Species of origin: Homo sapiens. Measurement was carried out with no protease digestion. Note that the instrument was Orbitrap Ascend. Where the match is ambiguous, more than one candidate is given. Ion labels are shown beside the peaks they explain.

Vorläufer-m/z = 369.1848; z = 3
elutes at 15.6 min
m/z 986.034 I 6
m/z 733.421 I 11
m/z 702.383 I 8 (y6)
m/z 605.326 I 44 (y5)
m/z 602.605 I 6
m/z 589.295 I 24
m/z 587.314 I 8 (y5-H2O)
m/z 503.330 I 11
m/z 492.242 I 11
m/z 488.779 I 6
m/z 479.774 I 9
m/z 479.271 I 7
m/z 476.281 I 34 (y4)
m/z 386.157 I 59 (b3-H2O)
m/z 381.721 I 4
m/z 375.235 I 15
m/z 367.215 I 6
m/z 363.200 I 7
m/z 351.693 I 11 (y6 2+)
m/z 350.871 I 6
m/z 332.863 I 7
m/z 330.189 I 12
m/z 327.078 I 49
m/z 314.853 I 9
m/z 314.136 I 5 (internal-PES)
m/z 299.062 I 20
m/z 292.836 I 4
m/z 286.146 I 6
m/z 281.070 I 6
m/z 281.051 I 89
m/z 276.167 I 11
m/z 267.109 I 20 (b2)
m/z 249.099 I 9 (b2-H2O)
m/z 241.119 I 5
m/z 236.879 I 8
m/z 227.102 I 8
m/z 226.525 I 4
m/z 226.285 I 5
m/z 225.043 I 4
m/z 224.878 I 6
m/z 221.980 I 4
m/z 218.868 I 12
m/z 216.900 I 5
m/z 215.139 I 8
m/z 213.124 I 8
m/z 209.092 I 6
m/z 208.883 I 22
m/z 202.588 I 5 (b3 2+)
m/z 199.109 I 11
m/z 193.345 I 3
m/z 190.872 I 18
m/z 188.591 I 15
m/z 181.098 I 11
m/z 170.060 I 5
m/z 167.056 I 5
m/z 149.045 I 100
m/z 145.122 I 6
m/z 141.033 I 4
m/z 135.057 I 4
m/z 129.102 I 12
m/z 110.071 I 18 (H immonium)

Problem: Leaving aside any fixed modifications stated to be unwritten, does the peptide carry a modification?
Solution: No.

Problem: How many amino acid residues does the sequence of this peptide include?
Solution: Its length is 9 residues.

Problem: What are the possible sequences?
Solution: HEHPESTRI, probability 98%

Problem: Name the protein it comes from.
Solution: Spectrin beta chain, non-erythrocytic 2 (SPTBN2, O15020), residues 1657 to 1665.

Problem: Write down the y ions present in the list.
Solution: y4, y5 and y6.

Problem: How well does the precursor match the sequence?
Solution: Expected m/z 369.1843; deviation +1.2 ppm.

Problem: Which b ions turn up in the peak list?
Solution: b2 and b3.